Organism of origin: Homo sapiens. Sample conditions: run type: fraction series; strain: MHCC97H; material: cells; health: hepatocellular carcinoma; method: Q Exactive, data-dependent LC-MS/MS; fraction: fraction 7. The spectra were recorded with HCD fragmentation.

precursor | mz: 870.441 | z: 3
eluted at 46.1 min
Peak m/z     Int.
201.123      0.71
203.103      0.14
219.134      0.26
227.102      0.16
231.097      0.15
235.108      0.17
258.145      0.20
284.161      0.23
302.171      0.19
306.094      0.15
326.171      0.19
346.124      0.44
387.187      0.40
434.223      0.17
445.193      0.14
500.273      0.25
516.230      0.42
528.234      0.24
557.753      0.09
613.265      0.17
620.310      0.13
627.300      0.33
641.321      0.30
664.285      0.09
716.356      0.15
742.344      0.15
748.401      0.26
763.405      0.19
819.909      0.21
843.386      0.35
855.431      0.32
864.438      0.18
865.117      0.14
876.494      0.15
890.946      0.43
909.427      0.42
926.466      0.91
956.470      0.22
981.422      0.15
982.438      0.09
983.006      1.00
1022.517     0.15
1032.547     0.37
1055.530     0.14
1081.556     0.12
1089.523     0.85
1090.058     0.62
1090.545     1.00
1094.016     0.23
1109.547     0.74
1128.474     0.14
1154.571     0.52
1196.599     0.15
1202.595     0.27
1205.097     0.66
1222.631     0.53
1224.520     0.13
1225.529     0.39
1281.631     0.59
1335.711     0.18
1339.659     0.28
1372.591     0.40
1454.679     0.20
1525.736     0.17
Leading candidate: SLTEDVLAAALADHLPEDKWSAEK
Probability: 0.99
PTMs: none
Formula: C115H181N29O40
Theoretical neutral mass: 2608.3021 Da
Cleavages seen: 17 of 23
From protein: GPI-anchor transamidase component PIGS (PIGS, Q96S52)
Organism: Homo sapiens
Observed mass: 2608.301 Da
Stretches of unproven order: S1-L2, P16-D18, S21-K24
Explained peaks: [(201.123, "b2"), (203.103, "internal-TE-CO"), (227.102, "internal-PE"), (231.097, "internal-TE"), (258.145, "y2-H2O"), (284.161, "b3-H2O"), (302.171, "b3"), (346.124, "internal-TED"), (434.223, "y4"), (445.193, "internal-TEDV"), (528.234, "b5-H2O"), (620.310, "y5"), (627.300, "b6-H2O"), (748.401, "y6"), (819.909, "y14++"), (855.431, "y15++"), (864.438, "precursor-H2O+++"), (890.946, "y16++"), (926.466, "y17++"), (983.006, "y18++"), (1032.547, "y19++"), (1081.556, "y20-NH3++"), (1089.523, "y9"), (1090.058, "y20++"), (1154.571, "y21++"), (1196.599, "y22-NH3++"), (1202.595, "y10"), (1205.097, "y22++"), (1339.659, "y11"), (1454.679, "y12"), (1525.736, "y13")]